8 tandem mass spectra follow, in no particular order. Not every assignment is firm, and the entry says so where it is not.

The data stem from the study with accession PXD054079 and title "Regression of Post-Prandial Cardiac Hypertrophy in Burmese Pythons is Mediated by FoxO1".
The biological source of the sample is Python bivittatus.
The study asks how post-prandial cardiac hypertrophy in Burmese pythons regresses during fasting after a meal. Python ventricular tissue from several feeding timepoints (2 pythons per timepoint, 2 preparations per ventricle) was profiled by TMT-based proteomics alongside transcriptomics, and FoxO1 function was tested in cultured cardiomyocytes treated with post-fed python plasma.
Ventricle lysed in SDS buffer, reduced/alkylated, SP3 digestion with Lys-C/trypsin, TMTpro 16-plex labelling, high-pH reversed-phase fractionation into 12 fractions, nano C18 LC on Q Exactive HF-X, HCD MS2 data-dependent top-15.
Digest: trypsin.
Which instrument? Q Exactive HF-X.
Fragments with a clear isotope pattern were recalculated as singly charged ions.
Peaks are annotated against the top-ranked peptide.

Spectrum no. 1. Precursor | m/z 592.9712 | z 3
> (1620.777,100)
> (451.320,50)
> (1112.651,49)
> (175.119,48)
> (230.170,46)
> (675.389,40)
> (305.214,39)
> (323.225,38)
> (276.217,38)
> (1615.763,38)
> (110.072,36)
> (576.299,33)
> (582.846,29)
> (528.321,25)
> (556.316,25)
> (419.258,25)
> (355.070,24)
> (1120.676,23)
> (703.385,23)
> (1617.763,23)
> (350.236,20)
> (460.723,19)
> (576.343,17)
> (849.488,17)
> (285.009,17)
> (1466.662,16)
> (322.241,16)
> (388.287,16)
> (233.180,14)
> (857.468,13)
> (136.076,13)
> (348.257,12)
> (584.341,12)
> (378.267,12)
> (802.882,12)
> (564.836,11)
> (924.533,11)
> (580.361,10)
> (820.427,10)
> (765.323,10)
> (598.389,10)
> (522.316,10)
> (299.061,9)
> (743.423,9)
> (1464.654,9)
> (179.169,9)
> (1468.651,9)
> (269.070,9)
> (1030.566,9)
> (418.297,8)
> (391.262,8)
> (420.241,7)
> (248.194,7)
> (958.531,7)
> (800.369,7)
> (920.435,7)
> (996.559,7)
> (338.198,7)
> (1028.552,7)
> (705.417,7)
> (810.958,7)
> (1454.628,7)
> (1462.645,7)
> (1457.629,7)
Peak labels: 451.320 y1 | 580.361 y2 | 743.423 y3 | 857.468 y4 | 420.241 b1 | 576.343 b2 | 920.435 b5 | 460.723 b5++ | 136.076 immonium Y | 305.214 cleaved tag
Sequences that fit:
1. (tmtpro)-DRDNDNYEK(tmtpro) 0.90

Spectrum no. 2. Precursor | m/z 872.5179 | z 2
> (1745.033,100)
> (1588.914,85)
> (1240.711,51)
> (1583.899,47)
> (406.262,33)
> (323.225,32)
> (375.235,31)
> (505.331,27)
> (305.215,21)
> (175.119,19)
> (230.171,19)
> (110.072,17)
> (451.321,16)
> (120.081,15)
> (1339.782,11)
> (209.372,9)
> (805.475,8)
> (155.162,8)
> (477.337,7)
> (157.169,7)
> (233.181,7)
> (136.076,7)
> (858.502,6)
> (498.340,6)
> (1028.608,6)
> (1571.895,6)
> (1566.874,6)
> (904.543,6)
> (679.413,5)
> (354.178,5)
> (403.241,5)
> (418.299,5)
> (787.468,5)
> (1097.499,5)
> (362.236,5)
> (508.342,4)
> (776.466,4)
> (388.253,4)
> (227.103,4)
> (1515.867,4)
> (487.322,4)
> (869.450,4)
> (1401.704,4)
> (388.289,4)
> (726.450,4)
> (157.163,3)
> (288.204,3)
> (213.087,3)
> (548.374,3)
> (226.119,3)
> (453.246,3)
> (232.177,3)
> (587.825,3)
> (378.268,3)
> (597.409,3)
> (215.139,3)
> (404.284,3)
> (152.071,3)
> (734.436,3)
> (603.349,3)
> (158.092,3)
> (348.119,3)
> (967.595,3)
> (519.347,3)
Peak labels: 175.119 y1 | 288.204 y2 | 375.235 y3 | 603.349 y5 | 787.468 y7 | 406.262 b1 | 505.331 b2 | 858.502 b5 | 1028.608 b7 | 158.092 y1-NH3 | 487.322 b2-H2O | 378.268 a1 | 477.337 a2 | 354.178 internal-PQQ | 453.246 internal-VPQQ | 305.215 cleaved tag
Sequences that fit:
1. (tmtpro)-TVPQQVALLDSLR 0.98

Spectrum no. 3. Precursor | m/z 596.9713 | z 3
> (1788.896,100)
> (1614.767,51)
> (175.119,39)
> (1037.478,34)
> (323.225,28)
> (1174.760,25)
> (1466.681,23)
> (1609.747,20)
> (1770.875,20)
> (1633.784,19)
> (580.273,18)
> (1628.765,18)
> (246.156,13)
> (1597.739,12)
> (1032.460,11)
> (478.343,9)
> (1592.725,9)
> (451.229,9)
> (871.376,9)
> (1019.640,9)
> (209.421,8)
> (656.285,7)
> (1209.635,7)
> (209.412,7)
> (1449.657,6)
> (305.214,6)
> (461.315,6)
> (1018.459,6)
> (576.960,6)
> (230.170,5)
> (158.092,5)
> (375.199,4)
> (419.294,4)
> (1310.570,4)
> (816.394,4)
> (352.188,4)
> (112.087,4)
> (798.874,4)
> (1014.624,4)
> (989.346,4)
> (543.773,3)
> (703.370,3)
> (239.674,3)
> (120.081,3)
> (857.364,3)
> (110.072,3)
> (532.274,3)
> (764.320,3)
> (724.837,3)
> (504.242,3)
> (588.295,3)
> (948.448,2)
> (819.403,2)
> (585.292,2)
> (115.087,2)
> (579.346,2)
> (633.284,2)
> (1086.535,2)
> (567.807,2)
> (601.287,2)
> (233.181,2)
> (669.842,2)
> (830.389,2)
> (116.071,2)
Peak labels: none
Sequences that fit: not identified

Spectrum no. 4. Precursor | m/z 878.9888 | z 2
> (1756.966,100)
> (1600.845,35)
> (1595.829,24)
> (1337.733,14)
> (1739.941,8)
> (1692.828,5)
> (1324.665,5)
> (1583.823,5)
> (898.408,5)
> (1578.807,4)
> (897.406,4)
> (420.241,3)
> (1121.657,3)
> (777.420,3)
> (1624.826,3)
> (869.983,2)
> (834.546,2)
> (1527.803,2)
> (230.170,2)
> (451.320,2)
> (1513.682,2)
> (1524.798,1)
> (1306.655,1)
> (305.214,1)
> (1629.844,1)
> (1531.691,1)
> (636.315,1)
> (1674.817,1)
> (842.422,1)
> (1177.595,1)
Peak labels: none
Sequences that fit: unknown

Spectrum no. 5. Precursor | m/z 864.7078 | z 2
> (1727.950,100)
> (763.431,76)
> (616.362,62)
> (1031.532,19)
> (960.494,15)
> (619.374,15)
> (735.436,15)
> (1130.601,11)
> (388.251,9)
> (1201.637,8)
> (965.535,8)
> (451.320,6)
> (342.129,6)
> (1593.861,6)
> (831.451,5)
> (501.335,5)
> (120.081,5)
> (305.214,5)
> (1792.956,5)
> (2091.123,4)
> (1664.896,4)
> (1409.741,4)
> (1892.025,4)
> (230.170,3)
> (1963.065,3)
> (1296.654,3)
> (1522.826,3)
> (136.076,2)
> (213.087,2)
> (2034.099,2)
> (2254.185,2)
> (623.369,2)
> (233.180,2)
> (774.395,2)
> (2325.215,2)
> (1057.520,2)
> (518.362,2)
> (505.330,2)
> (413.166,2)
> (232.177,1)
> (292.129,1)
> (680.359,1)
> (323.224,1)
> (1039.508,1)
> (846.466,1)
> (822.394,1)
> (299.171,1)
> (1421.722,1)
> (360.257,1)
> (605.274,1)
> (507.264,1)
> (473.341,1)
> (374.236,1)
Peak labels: none
Sequences that fit: not identified

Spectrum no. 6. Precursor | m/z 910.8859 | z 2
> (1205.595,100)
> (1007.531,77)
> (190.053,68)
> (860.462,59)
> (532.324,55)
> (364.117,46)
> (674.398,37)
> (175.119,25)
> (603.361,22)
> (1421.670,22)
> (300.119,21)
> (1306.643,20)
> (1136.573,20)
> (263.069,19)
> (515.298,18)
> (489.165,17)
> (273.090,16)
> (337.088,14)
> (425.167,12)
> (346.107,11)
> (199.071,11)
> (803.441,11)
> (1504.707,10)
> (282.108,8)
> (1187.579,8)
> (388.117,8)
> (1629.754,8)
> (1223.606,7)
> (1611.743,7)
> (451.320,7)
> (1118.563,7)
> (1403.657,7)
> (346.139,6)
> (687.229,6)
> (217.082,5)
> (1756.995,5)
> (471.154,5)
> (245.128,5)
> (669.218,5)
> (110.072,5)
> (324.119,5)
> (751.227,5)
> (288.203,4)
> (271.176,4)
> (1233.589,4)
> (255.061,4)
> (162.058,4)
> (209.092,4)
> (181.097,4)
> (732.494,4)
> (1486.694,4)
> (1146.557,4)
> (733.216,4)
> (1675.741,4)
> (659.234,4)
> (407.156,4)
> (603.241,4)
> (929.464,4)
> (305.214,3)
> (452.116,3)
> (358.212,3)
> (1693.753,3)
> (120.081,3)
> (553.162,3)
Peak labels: none
Sequences that fit: not identified

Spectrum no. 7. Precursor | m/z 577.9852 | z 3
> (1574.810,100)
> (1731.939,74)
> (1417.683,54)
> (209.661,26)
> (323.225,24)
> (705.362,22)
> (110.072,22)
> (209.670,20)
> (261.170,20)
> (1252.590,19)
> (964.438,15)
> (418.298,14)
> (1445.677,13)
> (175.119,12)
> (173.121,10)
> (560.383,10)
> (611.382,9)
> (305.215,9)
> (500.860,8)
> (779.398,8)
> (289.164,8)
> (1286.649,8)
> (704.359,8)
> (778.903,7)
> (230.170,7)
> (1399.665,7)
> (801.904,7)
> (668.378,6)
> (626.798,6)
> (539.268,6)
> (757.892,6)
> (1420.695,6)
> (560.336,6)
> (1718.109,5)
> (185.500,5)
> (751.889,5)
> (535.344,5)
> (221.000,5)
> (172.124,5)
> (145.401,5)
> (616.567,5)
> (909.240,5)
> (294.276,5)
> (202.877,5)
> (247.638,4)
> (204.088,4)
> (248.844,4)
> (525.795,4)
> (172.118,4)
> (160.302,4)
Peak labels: none
Sequences that fit: no peptide assigned

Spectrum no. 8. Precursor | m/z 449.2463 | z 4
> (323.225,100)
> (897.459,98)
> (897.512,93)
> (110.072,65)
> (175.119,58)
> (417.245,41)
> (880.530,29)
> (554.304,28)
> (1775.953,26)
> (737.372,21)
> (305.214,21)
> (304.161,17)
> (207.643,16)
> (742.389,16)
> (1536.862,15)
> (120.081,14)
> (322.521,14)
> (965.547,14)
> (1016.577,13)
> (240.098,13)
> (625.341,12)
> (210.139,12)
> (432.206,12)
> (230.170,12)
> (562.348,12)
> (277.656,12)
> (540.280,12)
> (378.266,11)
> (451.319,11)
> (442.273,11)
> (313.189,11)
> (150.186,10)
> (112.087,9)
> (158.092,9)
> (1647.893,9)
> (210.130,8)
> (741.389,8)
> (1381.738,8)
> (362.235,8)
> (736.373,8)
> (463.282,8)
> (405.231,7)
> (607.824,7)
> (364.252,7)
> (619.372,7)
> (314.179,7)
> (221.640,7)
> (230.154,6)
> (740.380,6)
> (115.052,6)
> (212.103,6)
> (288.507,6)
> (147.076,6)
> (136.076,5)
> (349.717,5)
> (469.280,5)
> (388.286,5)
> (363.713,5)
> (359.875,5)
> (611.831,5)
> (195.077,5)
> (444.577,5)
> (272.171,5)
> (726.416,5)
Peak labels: none
Sequences that fit: none found